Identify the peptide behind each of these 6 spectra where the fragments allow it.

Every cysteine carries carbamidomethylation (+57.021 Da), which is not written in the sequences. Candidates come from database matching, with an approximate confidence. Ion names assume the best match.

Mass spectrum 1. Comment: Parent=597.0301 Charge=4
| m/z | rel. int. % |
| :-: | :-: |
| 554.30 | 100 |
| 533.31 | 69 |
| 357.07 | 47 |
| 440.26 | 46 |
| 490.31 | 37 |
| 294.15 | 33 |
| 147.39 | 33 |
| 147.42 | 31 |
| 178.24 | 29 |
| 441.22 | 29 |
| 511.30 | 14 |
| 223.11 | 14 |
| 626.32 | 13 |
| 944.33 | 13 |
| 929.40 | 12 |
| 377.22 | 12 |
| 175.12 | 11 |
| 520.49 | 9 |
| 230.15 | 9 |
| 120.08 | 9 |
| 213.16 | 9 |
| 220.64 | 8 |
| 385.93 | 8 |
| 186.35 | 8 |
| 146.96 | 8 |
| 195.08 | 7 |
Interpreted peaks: 175.12 (y1 +R), 440.26 (y4 +PAP), 220.64 (y4++), 511.30 (y5 +A), 626.32 (y6 +D), 929.40 (b10)
Peptide call: SGVSHSATSDMTVIEQEDAPAPR
Estimated confidence: tentative
Measured neutral mass: 2384.091 Da

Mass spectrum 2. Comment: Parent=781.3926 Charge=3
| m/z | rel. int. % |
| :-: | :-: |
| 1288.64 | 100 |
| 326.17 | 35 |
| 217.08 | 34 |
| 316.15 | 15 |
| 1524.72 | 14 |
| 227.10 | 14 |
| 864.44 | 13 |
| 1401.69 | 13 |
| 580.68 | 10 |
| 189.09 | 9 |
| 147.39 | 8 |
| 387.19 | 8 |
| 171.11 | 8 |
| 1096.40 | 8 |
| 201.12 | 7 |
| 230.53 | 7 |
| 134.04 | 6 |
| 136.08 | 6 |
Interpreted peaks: 1288.64 (y11), 1401.69 (y12 +L), 217.08 (b2 +SE), 316.15 (b3 +V), 387.19 (b4 +A), 189.09 (a2), 171.11 (int. VA), 201.12 (int. VT), 227.10 (int. PE), 326.17 (int. PEV)
Peptide call: SEVAQTPEVLPEVTKEDVDEK
Estimated confidence: good
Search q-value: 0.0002; From protein: Uncharacterized protein LOC113503913 isoform X1 (LOC113503913, A0A7E5WM65); Organism: Trichoplusia ni; Measured neutral mass: 2341.156 Da

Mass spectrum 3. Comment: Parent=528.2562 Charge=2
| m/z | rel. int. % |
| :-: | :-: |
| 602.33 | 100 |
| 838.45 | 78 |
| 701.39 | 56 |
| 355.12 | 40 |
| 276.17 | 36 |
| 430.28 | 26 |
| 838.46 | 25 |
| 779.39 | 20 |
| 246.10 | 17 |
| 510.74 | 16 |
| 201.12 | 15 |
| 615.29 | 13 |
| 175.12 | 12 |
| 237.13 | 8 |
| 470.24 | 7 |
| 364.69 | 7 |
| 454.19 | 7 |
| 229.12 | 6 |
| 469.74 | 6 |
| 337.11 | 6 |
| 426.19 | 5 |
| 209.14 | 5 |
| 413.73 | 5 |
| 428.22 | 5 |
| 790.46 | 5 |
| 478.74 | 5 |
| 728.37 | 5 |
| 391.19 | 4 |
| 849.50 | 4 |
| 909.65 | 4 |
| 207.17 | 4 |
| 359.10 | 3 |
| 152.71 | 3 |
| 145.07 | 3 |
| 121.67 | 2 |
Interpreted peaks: 175.12 (y1 +R), 430.28 (y4 +ALA), 602.33 (y6 +GD), 701.39 (y7 +V), 838.45 (y8 +H), 355.12 (b3 +GCH), 454.19 (b4 +V), 337.11 (b3-H2O), 426.19 (a4), 209.14 (int. HV-CO), 237.13 (int. HV)
Peptide call: GCHVGDALAR
Estimated confidence: firm
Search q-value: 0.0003; From protein: Nucleolar protein 9 (LOC113494430, A0A7E5VJV3); Organism: Trichoplusia ni; Measured neutral mass: 1054.498 Da

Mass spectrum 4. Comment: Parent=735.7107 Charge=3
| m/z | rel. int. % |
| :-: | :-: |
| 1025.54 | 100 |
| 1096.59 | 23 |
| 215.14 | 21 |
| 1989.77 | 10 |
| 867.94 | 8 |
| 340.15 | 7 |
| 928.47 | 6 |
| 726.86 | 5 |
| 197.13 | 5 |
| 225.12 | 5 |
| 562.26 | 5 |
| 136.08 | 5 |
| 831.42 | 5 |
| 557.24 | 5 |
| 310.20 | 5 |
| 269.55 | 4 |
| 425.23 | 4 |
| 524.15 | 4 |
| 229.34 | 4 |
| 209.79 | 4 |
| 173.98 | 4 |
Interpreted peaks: 831.42 (y7), 928.47 (y8 +P), 1025.54 (y9 +P), 1096.59 (y10 +A), 867.94 (y15++), 225.12 (b2-H2O), 340.15 (b3-H2O), 215.14 (a2), 136.08 (immonium Y)
Peptide call: EIDLYSQFLAPPDKIGENR
Estimated confidence: good
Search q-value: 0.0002; Measured neutral mass: 2204.110 Da

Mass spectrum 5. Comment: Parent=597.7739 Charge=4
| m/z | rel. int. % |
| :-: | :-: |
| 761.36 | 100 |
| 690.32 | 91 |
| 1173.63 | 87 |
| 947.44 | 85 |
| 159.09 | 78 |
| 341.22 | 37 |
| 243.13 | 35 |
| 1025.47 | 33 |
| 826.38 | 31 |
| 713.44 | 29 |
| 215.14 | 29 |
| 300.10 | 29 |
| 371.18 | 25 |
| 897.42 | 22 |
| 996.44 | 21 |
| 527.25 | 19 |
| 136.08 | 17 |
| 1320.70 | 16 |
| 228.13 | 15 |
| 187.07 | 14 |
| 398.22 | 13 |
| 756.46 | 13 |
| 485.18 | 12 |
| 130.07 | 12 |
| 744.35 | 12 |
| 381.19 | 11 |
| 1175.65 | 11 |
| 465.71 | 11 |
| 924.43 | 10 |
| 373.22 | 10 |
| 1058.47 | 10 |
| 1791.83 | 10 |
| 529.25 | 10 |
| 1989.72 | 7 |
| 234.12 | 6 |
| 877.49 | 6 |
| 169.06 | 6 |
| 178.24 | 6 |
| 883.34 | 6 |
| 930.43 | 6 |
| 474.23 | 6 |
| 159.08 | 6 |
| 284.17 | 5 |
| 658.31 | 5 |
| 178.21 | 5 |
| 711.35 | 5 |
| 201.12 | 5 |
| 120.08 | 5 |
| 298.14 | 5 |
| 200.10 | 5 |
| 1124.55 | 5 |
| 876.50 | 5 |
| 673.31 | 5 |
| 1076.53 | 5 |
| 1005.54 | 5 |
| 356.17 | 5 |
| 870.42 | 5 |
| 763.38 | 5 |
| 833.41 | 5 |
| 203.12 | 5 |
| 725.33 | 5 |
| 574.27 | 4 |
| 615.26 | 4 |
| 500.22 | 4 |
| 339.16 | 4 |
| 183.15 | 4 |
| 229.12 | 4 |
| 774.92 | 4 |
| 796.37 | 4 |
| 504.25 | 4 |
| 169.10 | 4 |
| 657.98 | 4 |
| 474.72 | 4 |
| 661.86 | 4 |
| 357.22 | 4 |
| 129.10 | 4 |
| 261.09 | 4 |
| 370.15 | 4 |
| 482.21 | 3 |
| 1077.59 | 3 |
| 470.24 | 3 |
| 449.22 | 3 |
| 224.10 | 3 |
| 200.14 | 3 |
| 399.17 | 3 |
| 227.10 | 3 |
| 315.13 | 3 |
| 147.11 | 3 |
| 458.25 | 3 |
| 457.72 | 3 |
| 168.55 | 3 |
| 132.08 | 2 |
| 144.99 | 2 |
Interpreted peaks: 147.11 (y1 +K), 284.17 (y2 +H), 398.22 (y3 +N), 527.25 (y4 +E), 690.32 (y5 +Y), 761.36 (y6 +A), 381.19 (y6++), 947.44 (y7 +W), 474.23 (y7++), 870.42 (y14++), 657.98 (y16+++ +TM), 187.07 (b2 +EG), 129.10 (y1-H2O), 744.35 (y6-NH3), 930.43 (y7-NH3), 465.71 (y7-NH3++), 1058.47 (y8-NH3), 529.25 (y8-H2O++), 169.06 (b2-H2O), 300.10 (b3-H2O), 399.17 (b4-H2O), 500.22 (b5-H2O), 883.34 (b8-H2O), 996.44 (b9-H2O), 159.08 (a2), 200.10 (int. AQ), 201.12 (int. VT), 229.12 (int. DI), 315.13 (int. DAQ), 370.15 (int. TMH), 485.18 (int. TMHD), 136.08 (immonium Y), 159.09 (immonium W), 658.31 (y16+++ isotope)
Peptide call: EGMVTMHDILDAQWAYENHK
Estimated confidence: firm
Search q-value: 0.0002; Measured neutral mass: 2387.066 Da

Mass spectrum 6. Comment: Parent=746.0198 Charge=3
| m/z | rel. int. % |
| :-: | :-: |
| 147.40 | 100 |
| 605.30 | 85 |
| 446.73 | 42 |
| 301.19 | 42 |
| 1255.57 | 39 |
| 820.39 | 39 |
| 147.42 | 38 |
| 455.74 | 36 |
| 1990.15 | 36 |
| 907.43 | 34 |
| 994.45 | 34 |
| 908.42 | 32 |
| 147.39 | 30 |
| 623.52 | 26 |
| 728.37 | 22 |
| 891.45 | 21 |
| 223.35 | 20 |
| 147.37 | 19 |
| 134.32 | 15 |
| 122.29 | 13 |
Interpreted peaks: 605.30 (y7), 820.39 (y9 +NT), 907.43 (y10 +S), 994.45 (y11 +S), 1255.57 (y14 +SSS)
Peptide call: VPTAASPANTASSSSSNTGSAGGTR
Estimated confidence: tentative
Measured neutral mass: 2235.038 Da

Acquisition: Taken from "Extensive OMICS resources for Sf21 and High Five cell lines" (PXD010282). The study covers Spodoptera frugiperda and Trichoplusia ni. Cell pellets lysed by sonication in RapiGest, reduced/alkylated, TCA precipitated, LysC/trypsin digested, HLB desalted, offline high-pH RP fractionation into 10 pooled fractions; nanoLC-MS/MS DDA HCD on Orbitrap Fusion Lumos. Proteolytic enzyme: trypsin. Note that fragments of known charge are reported as if singly charged.